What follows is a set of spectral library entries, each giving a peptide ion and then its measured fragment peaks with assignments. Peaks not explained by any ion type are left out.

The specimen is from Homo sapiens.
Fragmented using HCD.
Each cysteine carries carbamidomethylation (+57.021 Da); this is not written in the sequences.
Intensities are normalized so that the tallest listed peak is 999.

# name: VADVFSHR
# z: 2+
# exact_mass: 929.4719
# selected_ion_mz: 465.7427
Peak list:
mz: 110.071, int: 31 (imm H)
mz: 120.081, int: 169 (imm F)
mz: 143.118, int: 572 (a2)
mz: 171.113, int: 503 (b2)
mz: 175.119, int: 230 (y1)
mz: 187.108, int: 191 (int. DV-CO)
mz: 215.102, int: 50 (int. DV)
mz: 286.140, int: 788 (b3)
mz: 312.177, int: 45 (y2)
mz: 357.213, int: 207 (a4)
mz: 385.211, int: 50 (b4)
mz: 399.210, int: 401 (y3)
mz: 416.208, int: 39 (y7 2+)
mz: 546.279, int: 999 (y4)
mz: 645.346, int: 322 (y5)
mz: 760.372, int: 934 (y6)
mz: 831.408, int: 280 (y7)
Estimated probability: 99%